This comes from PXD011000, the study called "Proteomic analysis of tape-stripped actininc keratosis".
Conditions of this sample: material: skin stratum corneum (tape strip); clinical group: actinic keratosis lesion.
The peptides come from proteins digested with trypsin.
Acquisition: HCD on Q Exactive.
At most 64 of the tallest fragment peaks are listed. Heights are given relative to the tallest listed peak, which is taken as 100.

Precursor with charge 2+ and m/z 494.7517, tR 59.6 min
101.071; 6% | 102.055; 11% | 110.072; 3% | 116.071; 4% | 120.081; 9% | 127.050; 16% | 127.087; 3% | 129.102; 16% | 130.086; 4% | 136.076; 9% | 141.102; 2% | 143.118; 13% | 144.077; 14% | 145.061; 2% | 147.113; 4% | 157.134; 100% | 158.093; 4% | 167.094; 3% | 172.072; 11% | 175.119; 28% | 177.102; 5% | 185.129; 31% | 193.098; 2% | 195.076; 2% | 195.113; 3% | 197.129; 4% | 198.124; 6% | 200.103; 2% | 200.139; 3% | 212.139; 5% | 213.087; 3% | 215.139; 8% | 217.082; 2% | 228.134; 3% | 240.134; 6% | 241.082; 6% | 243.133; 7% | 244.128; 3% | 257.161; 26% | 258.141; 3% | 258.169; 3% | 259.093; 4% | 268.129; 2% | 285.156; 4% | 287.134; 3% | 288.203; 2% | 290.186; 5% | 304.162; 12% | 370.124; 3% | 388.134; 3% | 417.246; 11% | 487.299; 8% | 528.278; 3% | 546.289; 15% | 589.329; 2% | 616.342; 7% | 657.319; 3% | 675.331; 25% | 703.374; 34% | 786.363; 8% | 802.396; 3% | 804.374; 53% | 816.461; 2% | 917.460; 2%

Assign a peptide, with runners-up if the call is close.
- ALEEEIER	0.99

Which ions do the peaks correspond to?
- immonium E, 102.055
- a2, 157.134
- y1-NH3, 158.093
- y1, 175.119
- b2, 185.129
- int(LE-CO), 215.139
- int(EE-H2O), 241.082
- int(LE), 243.133
- int(EE), 259.093
- y2-NH3, 287.134
- y2, 304.162
- int(EEE-H2O), 370.124
- int(EEE), 388.134
- y3, 417.246
- y4-H2O, 528.278
- y4, 546.289
- y5-H2O, 657.319
- y5, 675.331
- y6-H2O, 786.363
- y6, 804.374
- y7, 917.460